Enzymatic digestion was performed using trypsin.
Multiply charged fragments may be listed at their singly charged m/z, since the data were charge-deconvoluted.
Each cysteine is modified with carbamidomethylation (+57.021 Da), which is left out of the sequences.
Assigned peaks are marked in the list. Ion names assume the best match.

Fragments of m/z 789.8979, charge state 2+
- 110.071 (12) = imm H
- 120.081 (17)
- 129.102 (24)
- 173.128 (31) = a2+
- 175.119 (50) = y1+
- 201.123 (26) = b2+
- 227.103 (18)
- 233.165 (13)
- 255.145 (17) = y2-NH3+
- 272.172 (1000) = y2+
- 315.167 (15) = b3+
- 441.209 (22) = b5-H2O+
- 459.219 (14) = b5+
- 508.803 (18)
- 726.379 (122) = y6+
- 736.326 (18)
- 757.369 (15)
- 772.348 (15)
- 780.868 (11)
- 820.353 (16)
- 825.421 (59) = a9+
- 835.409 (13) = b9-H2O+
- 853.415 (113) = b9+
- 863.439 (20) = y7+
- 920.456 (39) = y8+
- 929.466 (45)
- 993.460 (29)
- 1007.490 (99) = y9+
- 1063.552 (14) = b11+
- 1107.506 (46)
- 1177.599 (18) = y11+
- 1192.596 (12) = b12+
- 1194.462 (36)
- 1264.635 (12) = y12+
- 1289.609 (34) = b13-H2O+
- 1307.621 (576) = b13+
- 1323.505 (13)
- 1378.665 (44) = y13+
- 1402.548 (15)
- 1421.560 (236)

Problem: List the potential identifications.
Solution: SINSGISGHPIEDPR
Confidence: 99%
Next best: none